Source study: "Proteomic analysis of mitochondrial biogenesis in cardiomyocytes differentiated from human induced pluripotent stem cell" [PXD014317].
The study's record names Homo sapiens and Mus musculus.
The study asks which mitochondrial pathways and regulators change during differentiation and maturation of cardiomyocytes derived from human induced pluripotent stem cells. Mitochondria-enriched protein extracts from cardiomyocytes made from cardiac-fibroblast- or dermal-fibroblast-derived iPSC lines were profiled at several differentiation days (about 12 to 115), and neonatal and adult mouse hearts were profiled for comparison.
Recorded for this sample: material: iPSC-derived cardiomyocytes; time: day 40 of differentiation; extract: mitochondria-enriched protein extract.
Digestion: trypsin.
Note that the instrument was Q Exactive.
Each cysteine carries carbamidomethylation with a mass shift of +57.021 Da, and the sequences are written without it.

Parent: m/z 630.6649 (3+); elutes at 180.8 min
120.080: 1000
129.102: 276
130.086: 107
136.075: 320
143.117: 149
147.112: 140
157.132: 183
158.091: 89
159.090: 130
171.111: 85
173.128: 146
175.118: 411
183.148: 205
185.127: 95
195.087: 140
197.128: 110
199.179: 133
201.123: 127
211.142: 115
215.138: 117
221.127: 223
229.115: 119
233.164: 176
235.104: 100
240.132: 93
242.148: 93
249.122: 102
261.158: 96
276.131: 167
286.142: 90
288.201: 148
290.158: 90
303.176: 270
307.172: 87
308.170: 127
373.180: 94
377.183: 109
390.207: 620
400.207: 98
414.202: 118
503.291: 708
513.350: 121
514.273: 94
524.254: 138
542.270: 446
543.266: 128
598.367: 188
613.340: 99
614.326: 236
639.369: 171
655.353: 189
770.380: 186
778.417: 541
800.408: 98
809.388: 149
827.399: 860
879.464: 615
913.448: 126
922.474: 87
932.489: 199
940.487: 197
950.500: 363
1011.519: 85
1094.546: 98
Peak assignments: 175.118 -> y_1+ +R, 303.176 -> y_3+ +GA, 390.207 -> y_4+ +S, 503.291 -> y_5+ +I, 778.417 -> y_7+ +FQ, 879.464 -> y_8+ +T, 950.500 -> y_9+ +A, 195.087 -> b_2+ +HG, 308.170 -> b_3+ +I, 542.270 -> b_5+ +SF, 655.353 -> b_6+ +I, 770.380 -> b_7+ +D, 827.399 -> b_8+ +G, 414.202 -> b_8++, 940.487 -> b_9+ +L, 1011.519 -> b_10+ +A, 158.091 -> y_1-NH3+, 373.180 -> y_4-NH3+, 613.340 -> y_6-H2O+, 614.326 -> y_6-NH3+, 307.172 -> y_6-H2O++, 932.489 -> y_9-H2O+, 290.158 -> b_3-H2O+, 524.254 -> b_5-H2O+, 809.388 -> b_8-H2O+, 922.474 -> b_9-H2O+, 514.273 -> a_5+, 143.117 -> int. GI-CO, 157.132 -> int. LA-CO, 171.111 -> int. GI, 173.128 -> int. IS-CO, 185.127 -> int. LA, 201.123 -> int. IS, 221.127 -> int. TF-CO, 229.115 -> int. ID, 233.164 -> int. FI-CO, 235.104 -> int. SF, 242.148 -> int. QI, 249.122 -> int. TF, 261.158 -> int. FI, 276.131 -> int. FQ, 377.183 -> int. TFQ, 120.080 -> imm. F
ID: HGISFIDGLATFQISGAR
Match confidence: 99%
PTMs: none
Formula: C85H132N24O25
Calculated monoisotopic mass: 1888.9795 Da
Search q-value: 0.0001
Protein: Titin (TTN, Q8WZ42)
Position in protein: 5835-5852
Neutral mass: 1888.973 Da
Stretches of unproven order: H1-G2, S4-F5, F12-Q13, G16-A17